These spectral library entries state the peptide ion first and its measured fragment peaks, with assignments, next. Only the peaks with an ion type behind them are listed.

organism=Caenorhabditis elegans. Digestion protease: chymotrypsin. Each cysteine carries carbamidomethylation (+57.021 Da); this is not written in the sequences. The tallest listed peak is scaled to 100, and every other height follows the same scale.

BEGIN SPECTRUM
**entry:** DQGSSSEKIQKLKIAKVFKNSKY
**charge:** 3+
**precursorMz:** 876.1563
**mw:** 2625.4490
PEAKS
216.135 [18] [int. SK]
226.083 [19] [b2-H2O]
227.066 [40] [b2-NH3]
242.186 [13] [int. KI]
244.093 [100] [b2]
276.171 [14] [int. FK]
301.115 [39] [b3]
310.177 [21] [y2]
330.178 [13] [int. KNS]
412.293 [13] [int. IAKV]
458.272 [15] [int. KNSK]
511.253 [25] [y4]
639.349 [18] [y5]
786.418 [31] [y6]
885.486 [24] [y7]
1013.581 [27] [y8]
1192.193 [15] [y21^2]
1197.703 [30] [y10]
1325.798 [21] [y11]
1438.882 [13] [y12]
END SPECTRUM
Probability correct: 0.99

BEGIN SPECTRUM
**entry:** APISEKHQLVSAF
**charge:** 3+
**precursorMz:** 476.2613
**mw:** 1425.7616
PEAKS
141.102 [19] [a2]
166.087 [100] [y1]
169.097 [25] [b2]
183.150 [20] [int. PI-CO]
211.145 [8] [int. PI]
237.124 [8] [y2]
266.125 [5] [int. HQ]
282.182 [5] [b3]
745.401 [6] [b7-H2O]
891.470 [16] [b8]
976.560 [8] [a9]
1004.557 [8] [b9]
END SPECTRUM
Probability correct: 0.99

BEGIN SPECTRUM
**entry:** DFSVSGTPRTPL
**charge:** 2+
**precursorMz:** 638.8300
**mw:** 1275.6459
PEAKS
120.081 [7] [imm(F)]
159.113 [10] [int. SV-CO]
187.108 [5] [int. SV]
229.155 [8] [y2]
235.108 [50] [a2]
245.093 [2] [b2-H2O]
263.103 [26] [b2]
274.140 [3] [int. SVS]
332.125 [49] [b3-H2O]
350.135 [13] [b3]
431.193 [5] [b4-H2O]
565.346 [2] [y5-H2O]
583.357 [31] [y5]
684.405 [6] [y6]
723.415 [5] [y7-H2O]
741.426 [30] [y7]
810.448 [13] [y8-H2O]
828.459 [100] [y8]
909.515 [3] [y9-H2O]
927.526 [18] [y9]
947.467 [4] [b9]
996.547 [4] [y10-H2O]
1014.558 [22] [y10]
END SPECTRUM
Probability correct: 0.99

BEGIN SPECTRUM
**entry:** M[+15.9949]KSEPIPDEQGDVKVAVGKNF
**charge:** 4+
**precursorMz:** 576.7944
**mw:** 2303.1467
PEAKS
166.086 [26] [y1]
185.092 [13] [int. PD-CO]
186.124 [28] [int. GK]
213.087 [33] [int. PD]
263.103 [16] [y2-NH3]
276.138 [19] [b2]
280.130 [21] [y2]
342.130 [27] [int. PDE]
465.246 [26] [y4]
470.189 [20] [int. PDEQ]
474.202 [15] [b4-H2O]
492.213 [51] [b4]
525.268 [41] [b5-CH4SO]
564.315 [13] [y5]
571.256 [14] [b5-H2O]
589.266 [100] [b5]
635.352 [26] [y6]
642.238 [39] [int. PDEQGD]
674.355 [26] [a6]
702.350 [35] [b6]
734.420 [13] [y7]
1133.632 [14] [y11]
1602.813 [37] [y15]
END SPECTRUM
Probability correct: 0.99